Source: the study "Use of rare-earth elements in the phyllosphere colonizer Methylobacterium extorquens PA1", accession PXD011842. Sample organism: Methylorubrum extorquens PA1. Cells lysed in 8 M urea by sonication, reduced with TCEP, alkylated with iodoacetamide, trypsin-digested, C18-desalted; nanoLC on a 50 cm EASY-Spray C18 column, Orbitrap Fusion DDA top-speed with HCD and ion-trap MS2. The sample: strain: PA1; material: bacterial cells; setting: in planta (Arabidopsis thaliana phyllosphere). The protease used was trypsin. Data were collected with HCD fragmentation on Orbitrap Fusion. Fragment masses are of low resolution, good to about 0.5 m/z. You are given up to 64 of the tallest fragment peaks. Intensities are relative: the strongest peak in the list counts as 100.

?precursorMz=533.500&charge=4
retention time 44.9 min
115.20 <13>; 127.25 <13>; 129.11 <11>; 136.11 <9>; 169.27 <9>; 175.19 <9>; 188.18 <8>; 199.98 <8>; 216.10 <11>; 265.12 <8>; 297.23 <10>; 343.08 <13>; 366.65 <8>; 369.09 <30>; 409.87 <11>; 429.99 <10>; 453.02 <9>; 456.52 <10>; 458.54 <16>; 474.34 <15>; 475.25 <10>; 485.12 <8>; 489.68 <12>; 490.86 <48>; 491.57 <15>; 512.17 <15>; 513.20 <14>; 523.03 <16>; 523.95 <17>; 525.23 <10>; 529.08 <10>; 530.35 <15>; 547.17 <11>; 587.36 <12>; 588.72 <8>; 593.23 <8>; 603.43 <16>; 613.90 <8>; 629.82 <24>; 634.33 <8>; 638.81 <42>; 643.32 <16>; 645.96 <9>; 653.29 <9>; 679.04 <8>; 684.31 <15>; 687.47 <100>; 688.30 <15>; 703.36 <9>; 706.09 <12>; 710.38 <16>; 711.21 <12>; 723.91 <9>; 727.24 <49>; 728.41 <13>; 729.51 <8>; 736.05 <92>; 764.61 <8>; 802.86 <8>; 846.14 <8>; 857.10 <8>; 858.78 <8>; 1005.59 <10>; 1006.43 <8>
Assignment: NTVNTMPPATMDAFRDHGR
Match confidence: firm
PTMs: none
Molecular formula: C88H139N29O29S2
Calculated monoisotopic mass: 2129.9735 Da
Explained intensity: 46%
Backbone bonds with an ion: 7 of 18
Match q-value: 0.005
Neutral mass: 2129.971 Da
Order not fixed by the main ion series: N1-T2, V3-T5, T10-G18
Assigned peaks: 175.19 y(1), 188.18 a(2), 216.10 b(2), 297.23 b(3)-H2O, 369.09 y(3) or y(9)+++, 490.86 y(13)+++, 512.17 b(5)-H2O, 530.35 b(5), 603.43 y(10)++, 638.81 y(11)++, 643.32 b(6)-H2O, 687.47 y(12)++, 727.24 y(13)-H2O++ or y(13)-NH3++, 736.05 y(13)++